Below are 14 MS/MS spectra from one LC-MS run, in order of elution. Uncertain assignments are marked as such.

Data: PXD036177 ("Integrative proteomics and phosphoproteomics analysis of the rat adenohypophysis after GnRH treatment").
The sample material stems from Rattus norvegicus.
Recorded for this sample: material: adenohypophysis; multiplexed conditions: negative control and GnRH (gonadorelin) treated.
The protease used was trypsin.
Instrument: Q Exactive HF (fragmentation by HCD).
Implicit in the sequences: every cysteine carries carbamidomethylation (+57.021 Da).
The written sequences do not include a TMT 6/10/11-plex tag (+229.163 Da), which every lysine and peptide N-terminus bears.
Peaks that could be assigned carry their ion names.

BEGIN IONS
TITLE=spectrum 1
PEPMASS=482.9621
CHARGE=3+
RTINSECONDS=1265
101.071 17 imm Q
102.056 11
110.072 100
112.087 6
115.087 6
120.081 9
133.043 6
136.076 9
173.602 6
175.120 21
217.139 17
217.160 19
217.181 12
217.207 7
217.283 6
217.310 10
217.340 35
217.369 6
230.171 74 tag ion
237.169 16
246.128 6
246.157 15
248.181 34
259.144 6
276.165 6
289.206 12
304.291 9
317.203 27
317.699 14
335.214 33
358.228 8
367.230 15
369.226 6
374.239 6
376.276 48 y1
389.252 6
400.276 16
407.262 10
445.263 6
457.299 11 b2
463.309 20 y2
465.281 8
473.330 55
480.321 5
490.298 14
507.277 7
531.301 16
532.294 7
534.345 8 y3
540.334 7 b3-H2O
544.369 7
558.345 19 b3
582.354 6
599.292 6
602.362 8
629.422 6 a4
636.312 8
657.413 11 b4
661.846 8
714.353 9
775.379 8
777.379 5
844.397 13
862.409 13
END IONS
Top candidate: VQTVQQASK
Match confidence: probable
Share of listed intensity explained: 23%
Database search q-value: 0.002

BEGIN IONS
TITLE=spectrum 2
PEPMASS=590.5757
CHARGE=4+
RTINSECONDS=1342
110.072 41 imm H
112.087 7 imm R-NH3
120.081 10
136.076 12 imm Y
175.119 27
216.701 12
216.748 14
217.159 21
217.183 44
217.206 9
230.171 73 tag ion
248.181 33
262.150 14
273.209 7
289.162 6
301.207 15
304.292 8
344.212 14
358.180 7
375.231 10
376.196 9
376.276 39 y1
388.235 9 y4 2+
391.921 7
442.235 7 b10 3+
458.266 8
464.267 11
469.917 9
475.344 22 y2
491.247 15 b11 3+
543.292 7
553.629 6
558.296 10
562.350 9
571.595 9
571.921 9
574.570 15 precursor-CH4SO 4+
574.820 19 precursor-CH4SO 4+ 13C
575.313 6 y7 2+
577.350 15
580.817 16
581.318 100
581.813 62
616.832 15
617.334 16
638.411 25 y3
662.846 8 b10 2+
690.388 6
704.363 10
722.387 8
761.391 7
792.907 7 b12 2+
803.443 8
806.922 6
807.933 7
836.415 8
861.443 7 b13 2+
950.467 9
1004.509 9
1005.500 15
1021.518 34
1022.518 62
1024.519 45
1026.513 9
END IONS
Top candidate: ERPAYAVHGNM[Oxidation]LHYVK
Match confidence: probable
Share of listed intensity explained: 28%
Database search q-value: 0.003

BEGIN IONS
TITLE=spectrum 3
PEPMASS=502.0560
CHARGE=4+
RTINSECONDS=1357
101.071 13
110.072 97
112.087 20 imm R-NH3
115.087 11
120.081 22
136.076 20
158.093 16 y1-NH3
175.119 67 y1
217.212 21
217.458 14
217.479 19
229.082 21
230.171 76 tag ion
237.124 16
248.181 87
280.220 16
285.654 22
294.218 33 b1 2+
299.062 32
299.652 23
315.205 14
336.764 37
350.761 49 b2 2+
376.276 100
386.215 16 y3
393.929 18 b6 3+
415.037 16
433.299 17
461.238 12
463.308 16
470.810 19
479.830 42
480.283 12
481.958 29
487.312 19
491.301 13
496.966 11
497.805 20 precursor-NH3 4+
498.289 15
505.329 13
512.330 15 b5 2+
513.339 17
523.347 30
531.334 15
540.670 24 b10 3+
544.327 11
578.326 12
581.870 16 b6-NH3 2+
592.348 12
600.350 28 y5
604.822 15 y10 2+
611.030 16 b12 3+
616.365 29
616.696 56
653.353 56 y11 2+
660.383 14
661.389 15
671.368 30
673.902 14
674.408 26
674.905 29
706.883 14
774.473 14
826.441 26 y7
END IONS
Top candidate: KIPPERPETLPNR
Match confidence: secure
Share of listed intensity explained: 31%
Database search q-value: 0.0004

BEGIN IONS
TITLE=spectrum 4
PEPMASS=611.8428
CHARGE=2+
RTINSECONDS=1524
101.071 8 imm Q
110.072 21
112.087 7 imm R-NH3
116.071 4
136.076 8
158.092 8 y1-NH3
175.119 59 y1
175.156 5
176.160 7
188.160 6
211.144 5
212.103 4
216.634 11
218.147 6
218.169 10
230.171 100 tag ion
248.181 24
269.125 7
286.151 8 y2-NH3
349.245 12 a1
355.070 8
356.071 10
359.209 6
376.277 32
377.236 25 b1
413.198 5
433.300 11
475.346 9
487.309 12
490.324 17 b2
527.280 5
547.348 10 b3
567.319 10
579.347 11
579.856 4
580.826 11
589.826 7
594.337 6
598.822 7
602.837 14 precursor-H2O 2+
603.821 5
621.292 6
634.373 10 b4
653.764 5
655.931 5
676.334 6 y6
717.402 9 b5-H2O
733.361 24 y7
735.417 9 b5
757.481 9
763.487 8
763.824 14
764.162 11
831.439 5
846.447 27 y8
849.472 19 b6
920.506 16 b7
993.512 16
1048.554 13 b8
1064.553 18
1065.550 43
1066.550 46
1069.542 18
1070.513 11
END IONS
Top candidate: FLGSTNAQR
Match confidence: secure
Share of listed intensity explained: 45%
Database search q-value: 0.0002

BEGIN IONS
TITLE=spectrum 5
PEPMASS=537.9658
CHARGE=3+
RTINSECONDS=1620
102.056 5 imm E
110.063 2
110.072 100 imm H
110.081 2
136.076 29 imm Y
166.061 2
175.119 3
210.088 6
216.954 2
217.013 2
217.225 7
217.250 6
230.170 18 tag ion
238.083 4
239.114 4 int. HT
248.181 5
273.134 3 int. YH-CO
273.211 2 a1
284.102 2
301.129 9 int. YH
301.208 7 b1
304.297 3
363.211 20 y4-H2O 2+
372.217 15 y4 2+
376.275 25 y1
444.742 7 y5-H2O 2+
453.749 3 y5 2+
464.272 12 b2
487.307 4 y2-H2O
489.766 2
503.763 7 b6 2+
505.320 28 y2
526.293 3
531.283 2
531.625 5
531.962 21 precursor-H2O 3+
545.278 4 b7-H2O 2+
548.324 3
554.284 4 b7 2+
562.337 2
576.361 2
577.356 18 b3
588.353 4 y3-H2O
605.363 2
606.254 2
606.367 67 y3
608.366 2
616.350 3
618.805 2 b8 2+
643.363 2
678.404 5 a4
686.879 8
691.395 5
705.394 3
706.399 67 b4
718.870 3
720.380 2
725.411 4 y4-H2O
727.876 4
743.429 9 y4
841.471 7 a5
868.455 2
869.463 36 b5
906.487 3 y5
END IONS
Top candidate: AYLEYHTEK
Match confidence: secure
Share of listed intensity explained: 84%
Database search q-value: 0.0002

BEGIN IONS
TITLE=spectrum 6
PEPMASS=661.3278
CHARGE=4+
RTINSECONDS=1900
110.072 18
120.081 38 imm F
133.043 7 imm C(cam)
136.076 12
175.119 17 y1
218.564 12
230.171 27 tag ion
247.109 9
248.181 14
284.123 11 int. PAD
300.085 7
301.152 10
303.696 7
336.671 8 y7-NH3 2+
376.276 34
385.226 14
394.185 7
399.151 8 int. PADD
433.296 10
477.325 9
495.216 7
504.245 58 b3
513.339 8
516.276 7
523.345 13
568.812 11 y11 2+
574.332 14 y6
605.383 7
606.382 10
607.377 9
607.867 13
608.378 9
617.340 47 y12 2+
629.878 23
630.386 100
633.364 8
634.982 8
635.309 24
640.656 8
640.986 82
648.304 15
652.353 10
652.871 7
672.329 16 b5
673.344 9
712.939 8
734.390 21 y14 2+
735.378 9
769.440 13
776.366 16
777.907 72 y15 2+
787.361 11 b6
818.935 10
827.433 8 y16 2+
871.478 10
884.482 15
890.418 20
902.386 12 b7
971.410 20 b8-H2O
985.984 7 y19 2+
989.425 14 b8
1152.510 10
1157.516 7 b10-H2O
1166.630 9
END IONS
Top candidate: GGCPADDSVSFSPPPRPDAASVAR
Match confidence: probable
Share of listed intensity explained: 40%
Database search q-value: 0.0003

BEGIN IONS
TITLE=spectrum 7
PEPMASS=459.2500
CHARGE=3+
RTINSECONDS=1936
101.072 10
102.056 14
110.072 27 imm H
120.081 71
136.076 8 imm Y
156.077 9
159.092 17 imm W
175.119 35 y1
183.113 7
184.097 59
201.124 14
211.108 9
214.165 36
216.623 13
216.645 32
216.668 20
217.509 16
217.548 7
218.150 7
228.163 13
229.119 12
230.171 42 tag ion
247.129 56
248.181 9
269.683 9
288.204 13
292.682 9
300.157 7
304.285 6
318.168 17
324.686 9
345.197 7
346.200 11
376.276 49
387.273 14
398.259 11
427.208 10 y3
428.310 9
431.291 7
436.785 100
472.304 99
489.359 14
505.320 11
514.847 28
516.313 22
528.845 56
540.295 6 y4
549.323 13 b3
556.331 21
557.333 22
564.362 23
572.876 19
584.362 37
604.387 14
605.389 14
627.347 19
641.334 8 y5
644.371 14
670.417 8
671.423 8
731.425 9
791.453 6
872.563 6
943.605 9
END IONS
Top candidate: YVGWTLHDR
Match confidence: probable
Share of listed intensity explained: 13%
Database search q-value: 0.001

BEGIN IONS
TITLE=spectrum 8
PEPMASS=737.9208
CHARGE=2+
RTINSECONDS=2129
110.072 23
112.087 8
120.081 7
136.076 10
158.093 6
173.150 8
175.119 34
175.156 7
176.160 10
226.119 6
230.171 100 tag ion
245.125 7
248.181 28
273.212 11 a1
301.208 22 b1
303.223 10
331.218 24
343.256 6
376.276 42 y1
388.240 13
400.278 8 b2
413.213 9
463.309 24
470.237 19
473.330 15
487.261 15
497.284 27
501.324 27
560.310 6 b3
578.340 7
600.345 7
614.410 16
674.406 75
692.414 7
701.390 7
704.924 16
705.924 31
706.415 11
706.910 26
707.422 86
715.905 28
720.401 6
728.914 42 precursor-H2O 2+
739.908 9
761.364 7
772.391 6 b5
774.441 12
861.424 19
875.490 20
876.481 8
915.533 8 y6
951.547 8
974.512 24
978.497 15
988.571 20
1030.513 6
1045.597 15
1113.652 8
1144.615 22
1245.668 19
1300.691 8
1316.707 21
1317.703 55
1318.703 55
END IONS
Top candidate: AVCPDLVDK
Match confidence: favoured

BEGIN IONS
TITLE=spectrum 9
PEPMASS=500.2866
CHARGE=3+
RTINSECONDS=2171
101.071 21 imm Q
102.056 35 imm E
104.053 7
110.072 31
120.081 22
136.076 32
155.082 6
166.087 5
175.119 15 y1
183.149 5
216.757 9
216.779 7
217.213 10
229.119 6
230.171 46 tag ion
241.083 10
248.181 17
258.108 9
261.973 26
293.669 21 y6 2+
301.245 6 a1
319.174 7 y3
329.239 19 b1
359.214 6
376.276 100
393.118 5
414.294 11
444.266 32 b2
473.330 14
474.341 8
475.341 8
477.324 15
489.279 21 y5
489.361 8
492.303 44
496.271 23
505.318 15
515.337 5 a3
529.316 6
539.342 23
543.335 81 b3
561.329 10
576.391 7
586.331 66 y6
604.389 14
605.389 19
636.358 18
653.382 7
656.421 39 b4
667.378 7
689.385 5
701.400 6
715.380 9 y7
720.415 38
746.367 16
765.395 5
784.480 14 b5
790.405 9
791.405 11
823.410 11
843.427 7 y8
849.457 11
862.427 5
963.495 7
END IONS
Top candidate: VDVIQEPGLSGR
Match confidence: secure
Share of listed intensity explained: 39%
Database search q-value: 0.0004
Probably co-isolated: VYLDENYK, charge 3, m/z 501.28; its peaks: y1 376.28, b2 492.30, y2 539.34, b3 605.39, y3 653.38, b4 720.42, b5 849.46, b6 963.50

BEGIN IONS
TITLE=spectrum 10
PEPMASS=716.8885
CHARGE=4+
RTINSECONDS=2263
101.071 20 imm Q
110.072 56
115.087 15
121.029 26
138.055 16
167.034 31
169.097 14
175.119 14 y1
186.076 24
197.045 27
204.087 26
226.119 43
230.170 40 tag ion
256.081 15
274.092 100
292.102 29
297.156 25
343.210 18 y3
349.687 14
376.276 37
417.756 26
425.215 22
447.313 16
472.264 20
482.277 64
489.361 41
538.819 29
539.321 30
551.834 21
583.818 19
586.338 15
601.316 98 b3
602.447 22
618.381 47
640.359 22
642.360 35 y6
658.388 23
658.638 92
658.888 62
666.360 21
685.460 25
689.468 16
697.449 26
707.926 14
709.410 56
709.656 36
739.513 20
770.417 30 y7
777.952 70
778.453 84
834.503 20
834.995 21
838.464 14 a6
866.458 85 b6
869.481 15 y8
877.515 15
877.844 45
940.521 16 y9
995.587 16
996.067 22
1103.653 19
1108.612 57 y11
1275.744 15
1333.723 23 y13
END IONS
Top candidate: NQEPPAPAQQLQPQPAAVQGLEPAR
Match confidence: probable
Share of listed intensity explained: 22%
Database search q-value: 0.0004

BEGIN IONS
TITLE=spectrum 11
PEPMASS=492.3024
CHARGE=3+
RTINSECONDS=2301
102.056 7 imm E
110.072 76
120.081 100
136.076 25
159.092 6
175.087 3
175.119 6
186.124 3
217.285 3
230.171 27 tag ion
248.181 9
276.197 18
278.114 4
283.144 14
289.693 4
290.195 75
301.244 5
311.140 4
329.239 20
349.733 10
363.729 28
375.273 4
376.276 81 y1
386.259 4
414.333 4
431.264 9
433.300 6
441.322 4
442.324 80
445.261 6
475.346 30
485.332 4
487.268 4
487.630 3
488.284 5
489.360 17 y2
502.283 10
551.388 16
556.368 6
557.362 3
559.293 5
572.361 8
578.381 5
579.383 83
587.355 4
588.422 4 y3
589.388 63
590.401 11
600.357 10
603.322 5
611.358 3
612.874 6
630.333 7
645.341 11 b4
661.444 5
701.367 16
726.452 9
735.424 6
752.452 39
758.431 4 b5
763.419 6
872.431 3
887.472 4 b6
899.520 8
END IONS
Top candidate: TEANLEVLK
Match confidence: probable
Share of listed intensity explained: 14%
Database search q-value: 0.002

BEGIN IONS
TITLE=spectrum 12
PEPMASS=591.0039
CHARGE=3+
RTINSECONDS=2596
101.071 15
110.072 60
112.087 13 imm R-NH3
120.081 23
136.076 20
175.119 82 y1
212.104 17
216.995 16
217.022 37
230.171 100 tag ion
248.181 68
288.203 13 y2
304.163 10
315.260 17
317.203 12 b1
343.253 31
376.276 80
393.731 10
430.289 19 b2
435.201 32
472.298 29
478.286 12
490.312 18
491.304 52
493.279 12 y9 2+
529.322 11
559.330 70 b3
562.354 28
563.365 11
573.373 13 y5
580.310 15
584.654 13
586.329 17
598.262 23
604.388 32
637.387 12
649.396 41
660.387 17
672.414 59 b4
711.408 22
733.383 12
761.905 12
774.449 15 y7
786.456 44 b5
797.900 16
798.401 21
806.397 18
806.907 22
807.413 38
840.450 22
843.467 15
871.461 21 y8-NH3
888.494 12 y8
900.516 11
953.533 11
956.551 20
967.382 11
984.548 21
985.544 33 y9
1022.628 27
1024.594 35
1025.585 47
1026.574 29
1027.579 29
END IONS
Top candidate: SLELNPNNSTALLR
Match confidence: secure
Share of listed intensity explained: 30%
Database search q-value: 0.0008

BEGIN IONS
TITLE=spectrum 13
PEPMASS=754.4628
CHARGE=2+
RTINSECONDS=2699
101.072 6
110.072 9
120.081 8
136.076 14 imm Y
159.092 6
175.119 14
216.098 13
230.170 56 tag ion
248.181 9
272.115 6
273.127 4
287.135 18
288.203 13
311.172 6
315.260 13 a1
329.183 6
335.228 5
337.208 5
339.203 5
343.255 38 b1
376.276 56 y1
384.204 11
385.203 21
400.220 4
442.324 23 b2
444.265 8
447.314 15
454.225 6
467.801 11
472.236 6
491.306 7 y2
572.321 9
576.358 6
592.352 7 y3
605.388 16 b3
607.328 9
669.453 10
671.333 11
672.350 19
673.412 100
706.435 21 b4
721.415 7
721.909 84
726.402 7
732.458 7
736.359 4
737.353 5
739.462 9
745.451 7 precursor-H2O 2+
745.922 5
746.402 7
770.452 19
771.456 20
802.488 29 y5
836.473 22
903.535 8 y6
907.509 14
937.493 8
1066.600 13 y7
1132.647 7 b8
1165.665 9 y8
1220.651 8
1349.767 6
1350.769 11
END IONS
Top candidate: LVYTPLTDK
Match confidence: secure
Share of listed intensity explained: 34%
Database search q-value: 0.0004

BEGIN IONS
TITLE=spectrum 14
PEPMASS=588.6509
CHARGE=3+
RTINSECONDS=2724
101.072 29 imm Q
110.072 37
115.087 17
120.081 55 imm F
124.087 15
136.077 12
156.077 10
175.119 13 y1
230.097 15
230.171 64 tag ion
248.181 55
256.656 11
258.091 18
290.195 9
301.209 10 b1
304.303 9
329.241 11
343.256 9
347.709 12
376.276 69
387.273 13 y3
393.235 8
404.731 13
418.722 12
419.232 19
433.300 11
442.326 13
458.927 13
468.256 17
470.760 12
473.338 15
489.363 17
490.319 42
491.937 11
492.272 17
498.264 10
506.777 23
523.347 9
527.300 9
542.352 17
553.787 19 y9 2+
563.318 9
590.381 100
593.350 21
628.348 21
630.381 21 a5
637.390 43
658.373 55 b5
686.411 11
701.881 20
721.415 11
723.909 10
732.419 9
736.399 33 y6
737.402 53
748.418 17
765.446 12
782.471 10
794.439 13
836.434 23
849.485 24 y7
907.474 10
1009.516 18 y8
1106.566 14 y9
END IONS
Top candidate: AQTGAPCLSFDIVR
Match confidence: secure
Share of listed intensity explained: 27%
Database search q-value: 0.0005